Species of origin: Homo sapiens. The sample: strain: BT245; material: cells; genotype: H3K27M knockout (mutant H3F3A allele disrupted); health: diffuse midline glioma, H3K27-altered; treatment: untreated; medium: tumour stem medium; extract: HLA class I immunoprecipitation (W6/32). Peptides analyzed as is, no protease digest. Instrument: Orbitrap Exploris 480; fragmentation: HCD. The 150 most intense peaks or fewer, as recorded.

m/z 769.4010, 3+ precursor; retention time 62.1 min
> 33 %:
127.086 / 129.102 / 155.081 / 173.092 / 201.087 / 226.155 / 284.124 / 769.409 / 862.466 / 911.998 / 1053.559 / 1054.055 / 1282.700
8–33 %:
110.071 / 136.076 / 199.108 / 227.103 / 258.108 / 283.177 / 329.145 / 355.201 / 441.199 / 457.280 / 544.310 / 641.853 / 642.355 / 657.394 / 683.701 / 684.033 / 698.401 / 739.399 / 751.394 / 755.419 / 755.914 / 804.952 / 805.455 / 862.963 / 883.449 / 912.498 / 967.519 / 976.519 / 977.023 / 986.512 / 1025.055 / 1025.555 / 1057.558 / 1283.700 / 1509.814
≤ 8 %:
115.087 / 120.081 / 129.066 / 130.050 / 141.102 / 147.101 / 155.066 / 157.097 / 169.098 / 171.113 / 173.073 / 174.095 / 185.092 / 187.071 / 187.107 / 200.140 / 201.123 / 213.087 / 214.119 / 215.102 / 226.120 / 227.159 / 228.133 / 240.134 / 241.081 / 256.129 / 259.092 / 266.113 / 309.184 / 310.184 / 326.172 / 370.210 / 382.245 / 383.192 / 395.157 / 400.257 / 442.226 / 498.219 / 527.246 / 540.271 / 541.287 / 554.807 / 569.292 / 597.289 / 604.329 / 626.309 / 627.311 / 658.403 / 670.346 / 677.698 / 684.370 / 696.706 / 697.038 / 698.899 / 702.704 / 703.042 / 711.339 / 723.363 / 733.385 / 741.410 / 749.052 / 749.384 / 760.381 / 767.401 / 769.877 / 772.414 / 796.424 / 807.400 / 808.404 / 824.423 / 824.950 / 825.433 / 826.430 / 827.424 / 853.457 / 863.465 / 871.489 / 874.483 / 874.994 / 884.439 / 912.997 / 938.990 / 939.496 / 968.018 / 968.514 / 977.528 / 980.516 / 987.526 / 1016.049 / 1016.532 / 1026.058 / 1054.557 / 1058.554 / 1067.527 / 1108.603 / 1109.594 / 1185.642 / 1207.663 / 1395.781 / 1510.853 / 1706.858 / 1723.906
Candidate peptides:
* AEGPEVDVNLPKADVDISGPKVG	confident, 99%
Chemical formula: C100H164N26O36
Calculated mass: 2305.1802 Da
Precursor error: +0.4 ppm
Cleavages seen: 18 of 22
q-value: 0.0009
Neutral mass: 2305.181 Da
Order taken from the database: A1-E2, P20-G23
Identified fragments:
127.086: int GP-28
155.081: int GP
157.097: y2-18
173.092: a2
174.095: a2 isotope
187.071: int EG
187.107: int VD-28
199.108: int PE-28
200.140: int KA
201.087: b2
201.123: int IS
214.119: int VN
215.102: int VD
226.155: int PK
227.103: int PE
227.159: int PK isotope
228.133: int NL
258.108: b3
266.113: int EGP-18
283.177: int GPK
284.124: int EGP
326.172: int PEV
329.145: int DVN
370.210: int SGPK
382.245: y4-18
383.192: int GPEV
400.257: y4
441.199: int PEVD
457.280: y5
544.310: y6
641.853: y13^2
642.355: y13^2 isotope
657.394: y7
658.403: y7 isotope
683.701: y20^3
684.033: y20^3 isotope
684.370: y20^3 2nd isotope
698.401: y14^2
698.899: y14^2 isotope
702.704: y21^3
703.042: y21^3 isotope
755.419: y15^2
755.914: y15^2 isotope
772.414: y8
804.952: y16^2
805.455: y16^2 isotope
853.457: y17-18^2
862.466: y17^2
862.963: y17^2 isotope
863.465: y17^2 2nd isotope
871.489: y9
911.998: y18^2
912.498: y18^2 isotope
912.997: y18^2 2nd isotope
967.519: y19-18^2
968.018: y19-18^2 isotope
968.514: y19-18^2 2nd isotope
976.519: y19^2
977.023: y19^2 isotope
977.528: y19^2 2nd isotope
986.512: y10
1016.049: y20-18^2
1016.532: y20-17^2
1025.055: y20^2
1025.555: y20^2 isotope
1026.058: y20^2 2nd isotope
1053.559: y21^2
1054.055: y21^2 isotope
1054.557: y21^2 2nd isotope
1057.558: y11
1058.554: y11 isotope
1185.642: y12
1282.700: y13
1283.700: y13 isotope
1395.781: y14
1509.814: y15
1723.906: y17